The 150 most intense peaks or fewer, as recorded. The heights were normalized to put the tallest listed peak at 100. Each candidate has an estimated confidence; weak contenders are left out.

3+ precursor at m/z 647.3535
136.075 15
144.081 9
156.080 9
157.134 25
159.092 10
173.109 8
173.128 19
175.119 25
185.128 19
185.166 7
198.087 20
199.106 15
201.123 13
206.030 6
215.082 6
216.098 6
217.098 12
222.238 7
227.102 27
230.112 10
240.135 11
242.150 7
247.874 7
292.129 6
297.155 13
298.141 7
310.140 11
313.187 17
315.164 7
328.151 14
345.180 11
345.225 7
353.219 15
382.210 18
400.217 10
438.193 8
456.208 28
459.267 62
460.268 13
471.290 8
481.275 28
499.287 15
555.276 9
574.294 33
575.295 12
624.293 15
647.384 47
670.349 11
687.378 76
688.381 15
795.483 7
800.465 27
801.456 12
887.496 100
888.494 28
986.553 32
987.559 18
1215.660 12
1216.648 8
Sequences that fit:
#1 ALQSVPETQVSILDNGLR (confidence 0.99)
Molecular formula: C83H142N24O29; Monoisotopic mass: 1939.0375 Da; Precursor mass error: +0.6 ppm; Intensity explained: 77%; Cleavages seen: 13 of 17; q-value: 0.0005; Residues whose order the peaks leave open: A1-L2, P6-E7, T8-Q9, G16-L17
Peak assignments:
157.134,a2
173.128,int(SI-CO)
175.119,y1
185.128,b2
198.087,int(QS-H2O)
199.106,int(PE-CO)
201.123,int(SI)
216.098,int(QS)
227.102,int(PE)
230.112,int(TQ)
242.150,int(LQ)
297.155,int(QSV-H2O)
310.140,int(PET-H2O)
313.187,b3
315.164,int(QSV)
328.151,int(PET)
345.225,y3
382.210,b4-H2O
400.217,b4
456.208,int(PETQ)
459.267,y4
460.268,y4 13C
471.290,a5
481.275,b5-H2O
499.287,b5
555.276,int(PETQV)
574.294,y5
575.295,y5 13C
670.349,y6-NH3
687.378,y6
688.381,y6 13C
800.465,y7
887.496,y8
888.494,y8 13C
986.553,y9
987.559,y9 13C
1215.660,y11

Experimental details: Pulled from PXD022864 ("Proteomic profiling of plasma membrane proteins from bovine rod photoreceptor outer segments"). Organisms in this study: Bos taurus and Mus musculus. Sample conditions: material: retina serial section; section number: 2. Proteins were cut into peptides with trypsin. Instrument: Q Exactive HF; fragmentation: HCD.